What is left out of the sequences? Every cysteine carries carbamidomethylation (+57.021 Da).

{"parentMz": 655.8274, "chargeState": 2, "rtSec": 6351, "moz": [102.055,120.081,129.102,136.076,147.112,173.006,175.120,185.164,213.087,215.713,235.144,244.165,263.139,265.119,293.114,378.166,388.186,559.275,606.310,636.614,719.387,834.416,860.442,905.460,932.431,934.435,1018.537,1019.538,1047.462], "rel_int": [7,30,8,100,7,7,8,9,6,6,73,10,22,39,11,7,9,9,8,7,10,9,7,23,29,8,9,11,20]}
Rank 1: EYLADLSDTGVK
Confidence: 99%
Monoisotopic mass: 1309.6402 Da
Precursor error: +0.1 ppm
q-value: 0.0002
Protein match: Diatom pyrenoid component 2 domain-containing protein (THAPSDRAFT_21081, B8BSI9)
Order taken from the database: E1-Y2, S7-V11
Annotation: 136.076 immonium Y; 265.119 a2; 905.460 y9; 1047.462 b10-H2O; 293.114 b2; 1019.538 y10 isotope; 719.387 y7; 388.186 b3-H2O; 1018.537 y10; 834.416 y8; 129.102 y1-H2O; 606.310 y6; 147.112 y1; 102.055 a1

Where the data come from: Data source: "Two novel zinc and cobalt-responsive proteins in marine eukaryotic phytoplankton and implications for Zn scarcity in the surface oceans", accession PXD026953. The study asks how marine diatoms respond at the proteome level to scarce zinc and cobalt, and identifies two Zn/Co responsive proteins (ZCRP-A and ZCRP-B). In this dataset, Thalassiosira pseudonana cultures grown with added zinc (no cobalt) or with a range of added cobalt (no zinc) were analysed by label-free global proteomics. Conditions of this sample: organism: Thalassiosira pseudonana; strain: CCMP1335; material: whole cells; treatment: zinc added (no cobalt); time: log phase; medium: EDTA-buffered trace metal seawater medium. Digested with trypsin. The instrument in this experiment was Q Exactive.